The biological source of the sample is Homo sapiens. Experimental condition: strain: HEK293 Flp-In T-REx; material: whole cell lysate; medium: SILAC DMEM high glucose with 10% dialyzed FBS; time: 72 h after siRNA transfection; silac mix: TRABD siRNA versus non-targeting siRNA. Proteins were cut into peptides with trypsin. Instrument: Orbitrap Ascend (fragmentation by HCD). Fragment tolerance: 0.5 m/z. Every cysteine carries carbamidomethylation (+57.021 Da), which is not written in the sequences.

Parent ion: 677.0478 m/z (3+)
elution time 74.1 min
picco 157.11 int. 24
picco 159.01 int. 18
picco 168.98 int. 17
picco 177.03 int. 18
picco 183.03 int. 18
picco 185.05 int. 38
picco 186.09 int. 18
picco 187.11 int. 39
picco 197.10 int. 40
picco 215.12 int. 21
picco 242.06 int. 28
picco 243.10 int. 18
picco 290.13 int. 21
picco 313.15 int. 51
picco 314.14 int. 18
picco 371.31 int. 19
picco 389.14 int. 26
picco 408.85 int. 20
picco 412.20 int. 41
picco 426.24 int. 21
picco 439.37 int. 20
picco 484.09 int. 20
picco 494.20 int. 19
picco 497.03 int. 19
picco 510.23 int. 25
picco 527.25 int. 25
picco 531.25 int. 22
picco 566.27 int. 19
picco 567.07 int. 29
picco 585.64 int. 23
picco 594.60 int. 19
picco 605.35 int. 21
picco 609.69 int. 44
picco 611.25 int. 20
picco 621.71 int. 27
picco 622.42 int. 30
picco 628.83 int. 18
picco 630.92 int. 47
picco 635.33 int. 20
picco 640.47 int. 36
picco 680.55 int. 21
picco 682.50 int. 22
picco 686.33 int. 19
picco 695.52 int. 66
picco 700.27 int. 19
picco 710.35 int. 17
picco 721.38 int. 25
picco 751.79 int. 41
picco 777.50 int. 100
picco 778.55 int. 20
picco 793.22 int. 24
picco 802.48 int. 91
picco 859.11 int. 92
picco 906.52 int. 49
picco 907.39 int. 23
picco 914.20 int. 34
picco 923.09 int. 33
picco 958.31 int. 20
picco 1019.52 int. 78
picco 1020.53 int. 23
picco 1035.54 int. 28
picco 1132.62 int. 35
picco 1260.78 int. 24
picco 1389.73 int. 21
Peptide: LAQLTLEQILEHLDNLR[Label:13C(6)15N(4)] (confident, 99%)
Formula: C83[13C]6H151N21[15N]4O28
Theoretical neutral mass: 2028.1243 Da
Precursor error: -1.3 ppm
Bond coverage: 8 of 16
Protein match: Integrator complex subunit 3 (INTS3, Q68E01)
Protein's organism: Homo sapiens
Neutral mass: 2028.122 Da
Stretches of unproven order: L1-Q3, T5-E7, H12-D14, N15-R17
Assigned peaks:
777.50 y6
859.11 y14^2+
802.48 y13^2+
1019.52 y8
695.52 y11^2+ or b12^2+
313.15 b3
906.52 y7
630.92 y10^2+
751.79 y12^2+ or b13^2+
412.20 y3
185.05 y1 or b2
640.47 b6 or y5
1132.62 y9
914.20 b16-H2O^2+ or y15-H2O^2+
923.09 y15^2+ or b16^2+
567.07 y9^2+
389.14 y6^2+
527.25 y4 or b5
1260.78 y10
157.11 a2
1020.53 y8 M+1
907.39 y7 M+1
426.24 b4
1389.73 y11 or b12
778.55 y6 M+1
686.33 b12-H2O^2+ or y11-H2O^2+